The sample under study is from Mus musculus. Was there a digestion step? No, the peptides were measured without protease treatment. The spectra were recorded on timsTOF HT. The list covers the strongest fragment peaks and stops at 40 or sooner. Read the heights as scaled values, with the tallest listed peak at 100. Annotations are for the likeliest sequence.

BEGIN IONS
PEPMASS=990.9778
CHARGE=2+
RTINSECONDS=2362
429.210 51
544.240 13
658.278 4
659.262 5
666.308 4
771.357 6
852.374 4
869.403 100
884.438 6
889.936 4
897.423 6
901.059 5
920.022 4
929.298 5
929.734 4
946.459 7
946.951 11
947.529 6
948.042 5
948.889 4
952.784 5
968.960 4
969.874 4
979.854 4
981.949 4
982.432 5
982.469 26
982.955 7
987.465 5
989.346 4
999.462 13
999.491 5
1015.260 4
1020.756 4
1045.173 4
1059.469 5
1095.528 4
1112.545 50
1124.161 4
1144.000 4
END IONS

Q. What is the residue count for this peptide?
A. A total of 19 residues.

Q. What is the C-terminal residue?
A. Alanine, written A.

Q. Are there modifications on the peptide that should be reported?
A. Modifications to report: none.

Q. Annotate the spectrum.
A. 869.403 y9, 429.210 y5, 1112.545 b10, 982.469 y10, 544.240 y6, 999.462 b9, 946.459 b18++, 884.438 b8, 771.357 b7, 659.262 y7, 982.432 b9-NH3, 658.278 b6, 852.374 y9-NH3, 981.949 p-H2O++, 1095.528 b10-NH3

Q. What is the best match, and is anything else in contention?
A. SKPDDDILDIPLDDPGANA (near certain, 99%)

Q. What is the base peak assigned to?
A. The identity of the m/z 869.403 peak is y9: the last 9 residues (PLDDPGANA), charge 1+.

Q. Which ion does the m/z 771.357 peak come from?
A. m/z 771.357 is b7: the first 7 residues (SKPDDDI), charge 1+.

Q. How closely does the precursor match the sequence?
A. Error +4.4 ppm vs. calculated m/z 990.9735.

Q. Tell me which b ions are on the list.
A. b6, b7, b8, b9, b10 and b18.